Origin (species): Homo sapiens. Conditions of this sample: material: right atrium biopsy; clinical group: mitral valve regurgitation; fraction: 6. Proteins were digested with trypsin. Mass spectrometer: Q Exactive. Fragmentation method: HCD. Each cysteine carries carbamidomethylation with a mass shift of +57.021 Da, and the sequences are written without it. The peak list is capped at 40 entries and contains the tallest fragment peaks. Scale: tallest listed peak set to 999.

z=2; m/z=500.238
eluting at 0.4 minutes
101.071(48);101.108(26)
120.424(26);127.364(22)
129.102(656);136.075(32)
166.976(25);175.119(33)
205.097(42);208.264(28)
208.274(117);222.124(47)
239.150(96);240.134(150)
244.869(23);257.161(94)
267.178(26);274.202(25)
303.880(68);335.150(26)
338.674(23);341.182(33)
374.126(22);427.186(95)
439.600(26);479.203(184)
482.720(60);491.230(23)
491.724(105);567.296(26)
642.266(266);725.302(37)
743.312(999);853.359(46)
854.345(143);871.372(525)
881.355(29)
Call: KQTYGSCR 0.99
Modifications: only the fixed ones | Calculated monoisotopic mass: 998.4604 Da | Share of listed intensity explained: 70% | Bonds covered: 6 of 7 | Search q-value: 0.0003 | Protein: Serine beta-lactamase-like protein LACTB, mitochondrial (LACTB, P83111) | Residues: 470-477 | Taxon: Homo sapiens | Measured neutral mass: 998.461 Da | Residues whose order the peaks leave open: G5-S6
Marked peaks:
y1	175.119
y2	335.150
y4	479.203
y5	642.266
y6	743.312
y7	871.372
b2	257.161
y6-H2O	725.302
y7-H2O	853.359
y7-NH3	854.345
y7-H2O(2+)	427.186
b2-H2O	239.150
b2-NH3	240.134
b3-NH3	341.182
a1	101.108
precursor-H2O(2+)	491.230
precursor-NH3(2+)	491.724
Q immonium	101.071
Y immonium	136.075